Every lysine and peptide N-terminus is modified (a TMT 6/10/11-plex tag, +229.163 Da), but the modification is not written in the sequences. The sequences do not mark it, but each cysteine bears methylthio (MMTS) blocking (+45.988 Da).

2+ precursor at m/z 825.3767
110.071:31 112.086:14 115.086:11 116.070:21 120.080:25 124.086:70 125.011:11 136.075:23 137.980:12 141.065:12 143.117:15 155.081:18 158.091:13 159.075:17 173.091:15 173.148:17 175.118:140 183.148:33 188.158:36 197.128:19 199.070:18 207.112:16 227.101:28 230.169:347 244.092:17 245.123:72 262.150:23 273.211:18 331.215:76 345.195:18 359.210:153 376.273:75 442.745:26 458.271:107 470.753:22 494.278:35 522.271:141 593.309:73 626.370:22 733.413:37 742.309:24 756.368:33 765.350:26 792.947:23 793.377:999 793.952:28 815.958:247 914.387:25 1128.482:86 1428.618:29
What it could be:
1. EYACTAVDM[Oxidation]ISR | 99%
Modified residues: oxidation on M9; Theoretical neutral mass: 1648.7462 Da; Share of listed intensity explained: 69%; Cleavages seen: 8 of 11; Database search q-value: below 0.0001
Ions assigned: 793.377 precursor-CH4SO++, 230.169 intact tag, 359.210 b1+, 522.271 b2+, 175.118 y1+, 458.271 y4-CH4SO+, 1128.482 b8+, 331.215 a1+, 593.309 b3+, 245.123 y2-NH3+, 494.278 a2+, 914.387 b6+, 742.309 b4+, 136.075 immonium Y, 262.150 y2+, 112.086 immonium R-NH3, 158.091 y1-NH3+

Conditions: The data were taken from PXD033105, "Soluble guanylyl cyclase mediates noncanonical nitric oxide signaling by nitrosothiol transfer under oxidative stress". Organisms in this study: Mus musculus and Rattus norvegicus. The digest was prepared with trypsin. The experiment used Q Exactive HF as its mass spectrometer.